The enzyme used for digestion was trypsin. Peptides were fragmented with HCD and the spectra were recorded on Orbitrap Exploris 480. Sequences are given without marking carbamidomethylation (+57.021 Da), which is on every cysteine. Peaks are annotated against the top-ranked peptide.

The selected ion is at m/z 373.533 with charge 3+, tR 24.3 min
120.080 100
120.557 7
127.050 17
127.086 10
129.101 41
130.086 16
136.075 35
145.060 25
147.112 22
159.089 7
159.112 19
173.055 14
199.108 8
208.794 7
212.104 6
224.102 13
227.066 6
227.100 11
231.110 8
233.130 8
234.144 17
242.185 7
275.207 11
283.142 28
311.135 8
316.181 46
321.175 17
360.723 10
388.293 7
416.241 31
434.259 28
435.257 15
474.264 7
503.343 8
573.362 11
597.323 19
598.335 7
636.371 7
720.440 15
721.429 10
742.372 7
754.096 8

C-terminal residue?
Lysine, written K.

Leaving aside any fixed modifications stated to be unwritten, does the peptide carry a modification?
None.

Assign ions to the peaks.
147.11 -> y1 | 275.21 -> y2 | 388.29 -> y3 | 720.44 -> y6 | 360.72 -> y6(2+) | 316.18 -> y8(3+) | 173.06 -> b2 | 129.10 -> y1-H2O | 130.09 -> y1-NH3 | 416.24 -> y7-H2O(2+) | 145.06 -> a2 | 120.08 -> immonium F

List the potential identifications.
1) DGPEFANLKK [very high]